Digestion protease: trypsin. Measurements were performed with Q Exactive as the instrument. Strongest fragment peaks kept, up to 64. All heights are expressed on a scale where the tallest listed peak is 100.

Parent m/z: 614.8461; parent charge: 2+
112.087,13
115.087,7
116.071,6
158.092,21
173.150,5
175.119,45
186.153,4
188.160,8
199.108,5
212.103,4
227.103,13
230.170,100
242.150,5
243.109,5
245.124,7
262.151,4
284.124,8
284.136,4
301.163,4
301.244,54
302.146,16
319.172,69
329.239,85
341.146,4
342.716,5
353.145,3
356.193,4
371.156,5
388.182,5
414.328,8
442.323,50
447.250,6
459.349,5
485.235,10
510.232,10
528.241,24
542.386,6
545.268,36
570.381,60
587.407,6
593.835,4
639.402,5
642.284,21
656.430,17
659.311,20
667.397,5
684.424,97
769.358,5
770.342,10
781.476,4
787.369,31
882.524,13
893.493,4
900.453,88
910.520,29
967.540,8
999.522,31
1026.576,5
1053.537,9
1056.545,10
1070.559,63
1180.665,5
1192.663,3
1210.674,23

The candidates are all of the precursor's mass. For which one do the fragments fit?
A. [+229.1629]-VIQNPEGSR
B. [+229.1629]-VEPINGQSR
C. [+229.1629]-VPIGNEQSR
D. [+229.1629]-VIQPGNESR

Selected: A, [+229.1629]-VIQNPEGSR.

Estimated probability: 99%
Labelled peaks: 112.087 -> imm. R-NH3 | 158.092 -> y1-NH3 | 175.119 -> y1 | 199.108 -> PE-CO internal | 212.103 -> NP internal | 227.103 -> PE internal | 230.170 -> whole tag | 242.150 -> IQ internal | 243.109 -> QN internal | 245.124 -> y2-NH3 | 262.151 -> y2 | 284.124 -> PEG internal | 301.163 -> y3-H2O | 301.244 -> a1 | 302.146 -> y3-NH3 | 319.172 -> y3 | 329.239 -> b1 | 341.146 -> NPE internal | 356.193 -> IQN internal | 371.156 -> PEGS internal | 414.328 -> a2 | 442.323 -> b2 | 528.241 -> y5-NH3 | 542.386 -> a3 | 545.268 -> y5 | 570.381 -> b3 | 642.284 -> y6-NH3 | 656.430 -> a4 | 659.311 -> y6 | 667.397 -> b4-NH3 | 684.424 -> b4 | 769.358 -> y7-H2O | 770.342 -> y7-NH3 | 781.476 -> b5 | 787.369 -> y7 | 882.524 -> a6 | 893.493 -> b6-NH3 | 900.453 -> y8 | 910.520 -> b6 | 967.540 -> b7